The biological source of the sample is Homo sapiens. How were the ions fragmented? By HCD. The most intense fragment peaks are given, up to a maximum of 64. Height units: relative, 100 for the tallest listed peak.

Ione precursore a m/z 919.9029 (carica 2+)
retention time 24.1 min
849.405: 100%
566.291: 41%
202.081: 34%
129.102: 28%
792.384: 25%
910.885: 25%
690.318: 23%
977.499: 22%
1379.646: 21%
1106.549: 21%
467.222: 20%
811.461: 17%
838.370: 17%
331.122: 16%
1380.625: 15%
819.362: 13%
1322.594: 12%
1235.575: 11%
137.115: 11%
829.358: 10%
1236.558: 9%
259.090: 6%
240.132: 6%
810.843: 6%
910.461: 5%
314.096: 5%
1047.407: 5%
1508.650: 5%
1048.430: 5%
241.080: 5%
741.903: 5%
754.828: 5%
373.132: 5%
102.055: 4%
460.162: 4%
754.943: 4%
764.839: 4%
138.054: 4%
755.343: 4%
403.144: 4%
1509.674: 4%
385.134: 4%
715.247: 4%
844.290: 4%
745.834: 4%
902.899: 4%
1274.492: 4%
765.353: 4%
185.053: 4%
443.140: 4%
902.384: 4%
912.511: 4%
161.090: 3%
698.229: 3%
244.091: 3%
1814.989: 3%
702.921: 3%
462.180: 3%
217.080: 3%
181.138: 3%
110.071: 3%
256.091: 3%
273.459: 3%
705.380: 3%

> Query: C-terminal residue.
Tyrosine, written Y.

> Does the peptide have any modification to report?
None.

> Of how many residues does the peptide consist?
The peptide has 16 residues.

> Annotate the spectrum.
467.22: y3, 566.29: y4, 792.38: y6, 849.41: y7, 977.50: y8, 1106.55: y9, 1235.58: y10, 1322.59: y11, 1379.65: y12, 690.32: y12(2+), 1508.65: y13, 754.83: y13(2+), 819.36: y14(2+), 202.08: b2, 331.12: b3, 460.16: b4, 1047.41: b10, 764.84: b14(2+), 829.36: b15(2+), 745.83: y13-H2O(2+), 810.84: y14-NH3(2+), 185.05: b2-NH3, 314.10: b3-NH3, 443.14: b4-NH3, 715.25: b7-H2O, 844.29: b8-H2O, 910.89: precursor-H2O(2+), 217.08: int SE, 241.08: int EE-H2O, 244.09: int NE, 259.09: int EE, 373.13: int NEE, 403.14: int EEGS, 102.06: imm. E

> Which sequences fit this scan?
1. SNEEGSEEKGPEVREY [99%]

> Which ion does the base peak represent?
You are looking at y7 at m/z 849.405, which corresponds to the last 7 residues (GPEVREY), charge 1+.

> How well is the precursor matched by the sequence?
The theoretical m/z is 919.9056, which gives an error of -2.9 ppm.

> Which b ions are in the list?
b2, b3, b4, b10, b14 and b15.

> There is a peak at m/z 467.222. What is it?
The peak at m/z 467.222 is assigned to y3, which represents the last 3 residues (REY), charge 1+.